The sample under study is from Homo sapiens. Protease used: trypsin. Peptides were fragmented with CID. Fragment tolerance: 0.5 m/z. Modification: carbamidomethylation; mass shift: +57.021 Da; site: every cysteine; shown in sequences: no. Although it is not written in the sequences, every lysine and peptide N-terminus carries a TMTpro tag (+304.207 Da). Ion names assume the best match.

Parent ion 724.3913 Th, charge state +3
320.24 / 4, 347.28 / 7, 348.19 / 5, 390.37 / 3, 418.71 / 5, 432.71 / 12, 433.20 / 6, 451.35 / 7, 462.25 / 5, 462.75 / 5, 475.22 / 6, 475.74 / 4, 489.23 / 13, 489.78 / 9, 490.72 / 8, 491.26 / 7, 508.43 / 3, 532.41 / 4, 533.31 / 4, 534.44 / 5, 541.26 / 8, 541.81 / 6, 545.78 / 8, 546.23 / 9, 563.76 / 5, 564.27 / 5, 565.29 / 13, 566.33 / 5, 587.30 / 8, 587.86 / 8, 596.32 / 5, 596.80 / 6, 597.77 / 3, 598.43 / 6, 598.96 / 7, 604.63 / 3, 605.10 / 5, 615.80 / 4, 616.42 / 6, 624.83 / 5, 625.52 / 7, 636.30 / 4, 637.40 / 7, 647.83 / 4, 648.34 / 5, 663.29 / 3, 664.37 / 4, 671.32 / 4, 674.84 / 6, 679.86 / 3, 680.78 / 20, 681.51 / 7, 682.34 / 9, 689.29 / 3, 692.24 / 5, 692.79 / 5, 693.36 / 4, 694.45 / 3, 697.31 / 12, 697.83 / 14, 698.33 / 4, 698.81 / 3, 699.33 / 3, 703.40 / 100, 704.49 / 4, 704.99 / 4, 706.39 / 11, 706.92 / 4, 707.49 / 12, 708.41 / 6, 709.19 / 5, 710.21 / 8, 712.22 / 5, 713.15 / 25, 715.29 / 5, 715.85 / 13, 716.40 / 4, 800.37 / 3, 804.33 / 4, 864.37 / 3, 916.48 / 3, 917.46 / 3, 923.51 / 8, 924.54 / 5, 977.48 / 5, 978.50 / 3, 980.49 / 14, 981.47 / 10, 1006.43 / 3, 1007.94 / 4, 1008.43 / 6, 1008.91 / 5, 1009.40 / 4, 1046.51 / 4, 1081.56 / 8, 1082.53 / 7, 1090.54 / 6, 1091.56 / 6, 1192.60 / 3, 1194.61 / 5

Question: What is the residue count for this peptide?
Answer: Peptide length = 14 residues.

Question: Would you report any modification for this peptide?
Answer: Yes. Reportable: oxidation on M2 and oxidation on M11.

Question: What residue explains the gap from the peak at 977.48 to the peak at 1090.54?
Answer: The peaks are 113.06 apart, matching leucine or isoleucine (L/I) with residue mass 113.08.

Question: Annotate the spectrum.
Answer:
mz,ion
432.71,b4^2
451.35,y1
489.23,b5^2
508.43,y2
546.23,b6^2
565.29,y3
566.33,y3 isotope
587.30,b7-H2O^2
710.21,b3-NH3
864.37,b4
923.51,y6
924.54,y6 isotope
977.48,b5
978.50,b5 isotope
980.49,y7
981.47,y7 isotope
1081.56,y8
1090.54,b6
1194.61,y9

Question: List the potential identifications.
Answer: QM(ox)FHIITGPNM(ox)GGK (prob. 98%)